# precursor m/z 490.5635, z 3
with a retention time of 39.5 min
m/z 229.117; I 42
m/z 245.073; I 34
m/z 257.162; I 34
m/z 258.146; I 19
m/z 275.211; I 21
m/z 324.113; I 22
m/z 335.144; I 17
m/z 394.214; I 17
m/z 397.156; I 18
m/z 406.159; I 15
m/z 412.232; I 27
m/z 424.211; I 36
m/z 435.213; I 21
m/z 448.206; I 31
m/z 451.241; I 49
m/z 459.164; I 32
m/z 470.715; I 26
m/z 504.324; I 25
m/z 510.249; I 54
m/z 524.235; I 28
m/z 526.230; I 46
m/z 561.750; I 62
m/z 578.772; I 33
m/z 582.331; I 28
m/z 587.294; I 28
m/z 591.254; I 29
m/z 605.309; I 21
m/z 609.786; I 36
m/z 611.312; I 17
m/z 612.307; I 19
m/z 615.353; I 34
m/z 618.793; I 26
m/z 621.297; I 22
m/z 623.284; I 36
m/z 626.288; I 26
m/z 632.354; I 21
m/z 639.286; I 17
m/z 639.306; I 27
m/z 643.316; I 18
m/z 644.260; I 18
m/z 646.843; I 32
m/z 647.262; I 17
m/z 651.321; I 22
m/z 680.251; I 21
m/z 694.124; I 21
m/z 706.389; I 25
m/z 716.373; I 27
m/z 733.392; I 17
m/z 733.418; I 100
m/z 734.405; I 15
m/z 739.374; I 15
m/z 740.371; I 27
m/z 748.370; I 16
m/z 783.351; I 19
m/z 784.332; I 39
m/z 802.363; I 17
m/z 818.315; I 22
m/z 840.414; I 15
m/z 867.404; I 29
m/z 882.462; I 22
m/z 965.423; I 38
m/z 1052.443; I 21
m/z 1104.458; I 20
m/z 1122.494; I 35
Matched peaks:
ion	m/z
y2-H2O+	257.162
y2-NH3+	258.146
y3+	412.232
y8++	526.230
y9++	561.750
y10-NH3++	609.786
b6-H2O+	651.321
y6-H2O+	783.351
y6-NH3+	784.332
y9-H2O+	1104.458
y9+	1122.494
Proposed peptides:
- SFIASYEEMHQK, probable, 90%
Modifications: none | Calculated mass: 1468.6657 Da | Precursor mass error: +2.0 ppm | Explained intensity: 20% | Backbone bonds with an ion: 3 of 11 | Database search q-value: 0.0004 | From protein: DUF3298/DUF4163 domain-containing protein (SAMN05444388_109103, A0A1M5S322) | Location: 90-101 | Taxon: Flavobacterium johnsoniae | Order taken from the database: S1-I3, S5-M9, H10-K12

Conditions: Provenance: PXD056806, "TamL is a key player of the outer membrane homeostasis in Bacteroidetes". The sample was sourced from Flavobacterium johnsoniae. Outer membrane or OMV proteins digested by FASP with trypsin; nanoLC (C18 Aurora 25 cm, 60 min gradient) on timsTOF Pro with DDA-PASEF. Recorded for this sample: medium: CYE medium. Proteins were subjected to digestion with trypsin. The mass spectrometer was timsTOF Pro.